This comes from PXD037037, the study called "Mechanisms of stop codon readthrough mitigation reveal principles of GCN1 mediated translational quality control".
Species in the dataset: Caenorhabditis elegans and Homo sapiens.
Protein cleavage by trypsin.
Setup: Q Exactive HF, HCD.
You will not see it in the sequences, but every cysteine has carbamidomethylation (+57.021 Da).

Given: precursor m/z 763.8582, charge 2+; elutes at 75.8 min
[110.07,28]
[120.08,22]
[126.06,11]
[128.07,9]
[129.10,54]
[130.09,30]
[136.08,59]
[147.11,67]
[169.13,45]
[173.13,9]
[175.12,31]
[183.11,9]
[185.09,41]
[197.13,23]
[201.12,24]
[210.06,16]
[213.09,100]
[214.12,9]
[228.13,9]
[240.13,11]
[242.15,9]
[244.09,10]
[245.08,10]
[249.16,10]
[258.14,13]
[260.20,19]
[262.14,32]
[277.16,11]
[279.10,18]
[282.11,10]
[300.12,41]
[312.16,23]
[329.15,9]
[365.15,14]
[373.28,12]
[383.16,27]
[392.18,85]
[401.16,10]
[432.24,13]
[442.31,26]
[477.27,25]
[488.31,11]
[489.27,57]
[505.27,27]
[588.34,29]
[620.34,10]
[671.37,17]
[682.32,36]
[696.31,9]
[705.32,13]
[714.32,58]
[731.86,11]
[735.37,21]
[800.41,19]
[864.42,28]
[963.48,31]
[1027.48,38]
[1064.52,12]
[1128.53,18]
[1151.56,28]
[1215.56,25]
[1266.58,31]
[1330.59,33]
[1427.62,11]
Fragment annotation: 147.11 is y1, 262.14 is y2, 432.24 is y4, 489.27 is y5, 588.34 is y6, 735.37 is y7, 864.42 is y8, 1027.48 is y9, 1128.53 is y10, 1215.56 is y11, 1330.59 is y12, 714.32 is y13²⁺, 197.13 is b2, 312.16 is b3, 129.10 is y1-H2O, 130.09 is y1-NH3, 671.37 is y7-CH4SO, 800.41 is y8-CH4SO, 963.48 is y9-CH4SO, 1151.56 is y11-CH4SO, 1266.58 is y12-CH4SO, 682.32 is y13-CH4SO²⁺, 705.32 is y13-H2O²⁺, 169.13 is a2, 731.86 is prec-CH4SO²⁺, 214.12 is int. VGG, 228.13 is int. GGL, 282.11 is int. PDS-H2O, 300.12 is int. PDS, 136.08 is imm(Y)
Ranking:
#1 VPDSTYEM[Oxidation]VGGLDK (99%)
Mods: oxidation on M8 | Molecular formula: C65H103N15O25S | Matched intensity: 57% | Backbone bonds with an ion: 12 of 13 | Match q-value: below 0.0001 | Protein: 26S proteasome regulatory subunit 8 (rpt-6, Q9XTT9) | Residues: 153-166 | Organism: Caenorhabditis elegans | Order not fixed by the main ion series: G11-L12